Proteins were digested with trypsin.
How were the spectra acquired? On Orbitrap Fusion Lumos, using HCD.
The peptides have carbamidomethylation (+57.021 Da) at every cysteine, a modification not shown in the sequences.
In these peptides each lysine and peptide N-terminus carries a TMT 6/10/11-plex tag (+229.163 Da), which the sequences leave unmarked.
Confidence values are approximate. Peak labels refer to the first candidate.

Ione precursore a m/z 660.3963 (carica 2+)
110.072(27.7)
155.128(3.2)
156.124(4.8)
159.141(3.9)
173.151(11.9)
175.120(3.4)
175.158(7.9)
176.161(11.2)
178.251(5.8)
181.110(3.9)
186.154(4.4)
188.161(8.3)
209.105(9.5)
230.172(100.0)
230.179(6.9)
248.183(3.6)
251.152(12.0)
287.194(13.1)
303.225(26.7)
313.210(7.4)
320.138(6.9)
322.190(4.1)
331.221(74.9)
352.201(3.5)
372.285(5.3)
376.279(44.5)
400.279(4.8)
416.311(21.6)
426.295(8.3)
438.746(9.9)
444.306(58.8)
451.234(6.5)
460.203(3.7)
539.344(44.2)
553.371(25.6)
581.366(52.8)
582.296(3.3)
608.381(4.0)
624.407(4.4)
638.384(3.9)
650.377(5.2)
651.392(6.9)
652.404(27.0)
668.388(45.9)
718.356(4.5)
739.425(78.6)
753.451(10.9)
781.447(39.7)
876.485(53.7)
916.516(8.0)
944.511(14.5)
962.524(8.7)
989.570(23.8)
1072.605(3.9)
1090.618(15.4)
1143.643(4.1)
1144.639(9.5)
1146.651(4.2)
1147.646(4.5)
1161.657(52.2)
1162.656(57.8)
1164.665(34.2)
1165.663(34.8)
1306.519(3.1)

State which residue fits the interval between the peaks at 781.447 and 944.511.
Peak-to-peak difference 163.064; matches tyrosine (Y), residue mass 163.063.

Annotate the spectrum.
- y1, 376.279
- y2, 539.344
- y3, 668.388
- y4, 739.425
- y5, 876.485
- y5²⁺, 438.746
- y6, 989.570
- b1, 331.221
- b2, 444.306
- b3, 581.366
- b4, 652.404
- b5, 781.447
- b6, 944.511
- y3-H2O, 650.377
- b2-H2O, 426.295
- a1, 303.225
- a2, 416.311
- a3, 553.371
- a4, 624.407
- a5, 753.451
- a6, 916.516
- precursor-H2O²⁺, 651.392
- internal HA-CO, 181.110
- internal HA, 209.105
- internal LH, 251.152
- internal LHA, 322.190
- internal LHAE, 451.234
- immonium H, 110.072
- intact tag, 230.172

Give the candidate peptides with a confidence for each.
TLHAEYK, probability 99%

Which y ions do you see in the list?
y1, y2, y3, y4, y5 and y6.

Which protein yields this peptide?
P-type Ca(2+) transporter (Dhaf_2380, B8FTH5), residues 405 to 411.

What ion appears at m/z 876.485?
m/z 876.485 is assigned as y5, that is, the last 5 residues (HAEYK), charge 1+.

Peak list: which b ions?
b1, b2, b3, b4, b5 and b6.